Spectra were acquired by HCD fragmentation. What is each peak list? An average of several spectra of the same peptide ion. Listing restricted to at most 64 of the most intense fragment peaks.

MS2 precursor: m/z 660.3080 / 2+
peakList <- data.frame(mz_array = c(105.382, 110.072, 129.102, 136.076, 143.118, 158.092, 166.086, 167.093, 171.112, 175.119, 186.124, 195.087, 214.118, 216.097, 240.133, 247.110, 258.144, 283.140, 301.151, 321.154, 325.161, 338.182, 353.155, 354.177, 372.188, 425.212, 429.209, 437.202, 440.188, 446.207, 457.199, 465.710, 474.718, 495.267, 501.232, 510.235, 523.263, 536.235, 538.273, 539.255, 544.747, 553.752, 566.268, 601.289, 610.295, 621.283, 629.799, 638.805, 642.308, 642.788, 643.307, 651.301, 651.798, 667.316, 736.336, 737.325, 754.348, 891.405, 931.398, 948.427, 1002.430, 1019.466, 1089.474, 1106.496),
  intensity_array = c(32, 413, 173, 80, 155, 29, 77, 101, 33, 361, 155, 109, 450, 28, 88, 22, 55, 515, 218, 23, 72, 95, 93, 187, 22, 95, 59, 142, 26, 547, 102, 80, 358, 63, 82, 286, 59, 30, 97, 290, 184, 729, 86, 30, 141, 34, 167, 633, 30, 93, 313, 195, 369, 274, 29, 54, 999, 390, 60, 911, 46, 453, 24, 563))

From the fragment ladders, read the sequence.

Precursor m/z 660.3080, charge 2+, neutral mass 1318.601 Da.

y series (read from the C-terminus; start 19.018, water plus a proton):
y1 175.119: +156.101 = R
y2 338.182: +163.063 = Y
y3 425.212: +87.030 = S
y4 539.255: +114.043 = N
y5 667.316: +128.061 = Q
y6 754.348: +87.032 = S
y7 891.405: +137.057 = H
y8 948.427: +57.022 = G
y9 1019.466: +71.039 = A
y10 1106.496: +87.030 = S
Step from the last y ion to MH+: 213.11 = maybe G + R, or N + V; order not shown

Beginning at a proton (1.007), read the b ions from the N-terminus:
b2 214.118: +213.111 = maybe G + R, or N + V; order not shown
b3 301.151: +87.033 = S
b4 372.188: +71.037 = A
b5 429.209: +57.021 = G
b6 566.268: +137.059 = H

So far the sequence reads <gap 213.111>SAGHSQNSYR, with masses in place of the unread parts.

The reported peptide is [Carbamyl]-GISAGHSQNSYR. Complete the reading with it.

Gap 213.111 -> [Carbamyl]-GI (213.111)
Its calculated mass is 1318.601 Da, and the precursor gives 1318.601.

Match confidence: 0.99
Fragment assignments:
175.119,y1+
338.182,y2+
425.212,y3+
539.255,y4+
667.316,y5+
754.348,y6+
891.405,y7+
446.207,y7++
948.427,y8+
474.718,y8++
1019.466,y9+
510.235,y9++
1106.496,y10+
553.752,y10++
610.295,y11++
214.118,b2+
301.151,b3+
372.188,b4+
429.209,b5+
566.268,b6+
158.092,y1-NH3+
321.154,y2-NH3+
736.336,y6-H2O+
737.325,y6-NH3+
437.202,y7-H2O++
931.398,y8-NH3+
465.710,y8-H2O++
1002.430,y9-NH3+
501.232,y9-H2O++
1089.474,y10-NH3+
544.747,y10-H2O++
601.289,y11-H2O++
283.140,b3-H2O+
354.177,b4-H2O+
186.124,a2+
538.273,a6+
651.301,prec-H2O++
651.798,prec-NH3++
167.093,GH-CO internal
195.087,GH internal
216.097,SQ internal
353.155,HSQ internal
110.072,imm. H
136.076,imm. Y